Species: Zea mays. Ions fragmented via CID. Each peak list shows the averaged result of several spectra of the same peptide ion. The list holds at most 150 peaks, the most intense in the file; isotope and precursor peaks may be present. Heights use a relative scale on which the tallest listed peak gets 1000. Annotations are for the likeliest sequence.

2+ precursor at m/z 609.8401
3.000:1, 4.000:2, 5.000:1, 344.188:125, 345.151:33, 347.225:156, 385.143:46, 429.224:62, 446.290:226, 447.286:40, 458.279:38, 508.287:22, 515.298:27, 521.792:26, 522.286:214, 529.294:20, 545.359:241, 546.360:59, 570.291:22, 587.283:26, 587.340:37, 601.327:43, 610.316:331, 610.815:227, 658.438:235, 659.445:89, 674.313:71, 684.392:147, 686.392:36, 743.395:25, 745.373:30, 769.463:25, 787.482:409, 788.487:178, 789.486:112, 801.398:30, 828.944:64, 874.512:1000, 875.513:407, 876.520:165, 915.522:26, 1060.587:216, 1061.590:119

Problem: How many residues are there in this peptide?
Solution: The peptide has 11 residues.

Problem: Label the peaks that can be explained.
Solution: 347.23 is y3 +SLK | 446.29 is y4 +V | 545.36 is y5 +V | 658.44 is y6 +L | 787.48 is y7 +E | 874.51 is y8 +S | 1060.59 is y9 +W | 345.15 is b3 +SAW | 674.31 is b6 +SEL | 769.46 is y7-H2O | 521.79 is y9-H2O 2+ | 522.29 is y9-NH3 2+ | 429.22 is internal-SELV | 447.29 is y4 isotope | 546.36 is y5 isotope | 659.45 is y6 isotope | 788.49 is y7 isotope | 789.49 is y7 2nd isotope | 875.51 is y8 isotope | 876.52 is y8 2nd isotope | 1061.59 is y9 isotope

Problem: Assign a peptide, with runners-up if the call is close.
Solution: SAWSELVVSLK (99%)

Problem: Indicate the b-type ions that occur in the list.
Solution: b3 and b6.

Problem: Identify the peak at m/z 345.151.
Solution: Identity of m/z 345.151: b3 - the first 3 residues (SAW), charge 1+.

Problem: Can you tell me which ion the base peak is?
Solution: The peak at m/z 874.512 comes from y8, that is, the last 8 residues (SELVVSLK), charge 1+.

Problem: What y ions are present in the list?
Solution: y3, y4, y5, y6, y7, y8 and y9.